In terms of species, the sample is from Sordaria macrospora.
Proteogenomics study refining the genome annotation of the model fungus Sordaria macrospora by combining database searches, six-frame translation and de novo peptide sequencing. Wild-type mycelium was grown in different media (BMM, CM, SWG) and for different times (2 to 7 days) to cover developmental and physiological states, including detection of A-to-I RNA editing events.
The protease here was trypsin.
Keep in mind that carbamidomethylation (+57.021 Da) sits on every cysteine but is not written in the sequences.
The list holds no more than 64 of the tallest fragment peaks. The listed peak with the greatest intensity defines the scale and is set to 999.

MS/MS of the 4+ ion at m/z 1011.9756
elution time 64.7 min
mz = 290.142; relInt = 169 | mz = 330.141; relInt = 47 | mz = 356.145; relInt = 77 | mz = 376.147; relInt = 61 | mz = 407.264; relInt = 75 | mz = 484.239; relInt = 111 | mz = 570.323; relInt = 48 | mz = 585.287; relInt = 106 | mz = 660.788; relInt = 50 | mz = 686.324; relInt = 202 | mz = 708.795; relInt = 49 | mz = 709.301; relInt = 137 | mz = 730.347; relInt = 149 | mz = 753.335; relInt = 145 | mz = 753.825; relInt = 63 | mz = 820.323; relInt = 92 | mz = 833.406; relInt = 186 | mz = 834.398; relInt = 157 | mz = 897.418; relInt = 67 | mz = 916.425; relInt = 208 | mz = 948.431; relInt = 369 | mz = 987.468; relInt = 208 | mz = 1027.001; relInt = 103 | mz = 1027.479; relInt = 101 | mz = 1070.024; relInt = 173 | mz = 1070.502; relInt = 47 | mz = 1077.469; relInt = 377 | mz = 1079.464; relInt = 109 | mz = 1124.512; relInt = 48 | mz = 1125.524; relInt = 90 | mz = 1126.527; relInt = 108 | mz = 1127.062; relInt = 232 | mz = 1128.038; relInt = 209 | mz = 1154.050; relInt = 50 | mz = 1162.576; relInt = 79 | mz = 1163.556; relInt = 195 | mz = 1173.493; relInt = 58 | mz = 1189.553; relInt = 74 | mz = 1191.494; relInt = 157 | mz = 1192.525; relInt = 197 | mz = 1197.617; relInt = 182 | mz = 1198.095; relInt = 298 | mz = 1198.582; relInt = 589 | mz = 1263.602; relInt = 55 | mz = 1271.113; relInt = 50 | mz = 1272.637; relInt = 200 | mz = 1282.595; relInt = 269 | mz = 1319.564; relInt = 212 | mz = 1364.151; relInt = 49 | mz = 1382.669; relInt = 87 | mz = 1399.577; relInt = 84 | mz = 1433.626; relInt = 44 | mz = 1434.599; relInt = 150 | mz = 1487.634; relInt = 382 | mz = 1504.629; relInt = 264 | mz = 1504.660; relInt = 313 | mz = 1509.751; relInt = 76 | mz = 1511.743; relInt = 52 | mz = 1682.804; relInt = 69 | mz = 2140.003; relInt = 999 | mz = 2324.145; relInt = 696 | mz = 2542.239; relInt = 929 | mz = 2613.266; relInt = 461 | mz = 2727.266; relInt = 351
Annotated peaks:
- 407.26: y3 +FIK
- 570.32: y4 +Y
- 730.35: y5 +C
- 916.43: y6 +W
- 987.47: y7 +A
- 1124.51: y8 +H
- 1282.60: y10 +GT
- 1509.75: y12 +KV
- 1070.02: y18++
- 1126.53: y19++ +I
- 1271.11: y22++ +FAA
- 484.24: b4
- 585.29: b5 +T
- 686.32: b6 +T
- 833.41: b7 +F
- 948.43: b8 +D
- 1077.47: b9 +E
- 1191.49: b10 +N
- 1319.56: b11 +Q
- 1433.63: b12 +N
- 1504.66: b13 +A
- 897.42: b16++ +FAA
- 1173.49: b10-H2O
- 708.80: b12-NH3++
- 1487.63: b13-NH3
- 330.14: internal SNQ
- 356.15: internal PEE
First choice: KPEETTFDENQNAFAAISNQQGDKVGTHAWCYFIK
Certainty: 99%
Monoisotopic mass: 4043.8748 Da | Error: -0.4 ppm | Share of listed intensity explained: 35% | Protein: Fucose-specific lectin (SMACR_08704, A0A8S8ZP26) | Protein's organism: Sordaria macrospora | Precursor neutral mass: 4043.873 Da | Stretches of unproven order: K1-E4, F14-A16, S18-D23, K24-V25, G26-T27, F33-K35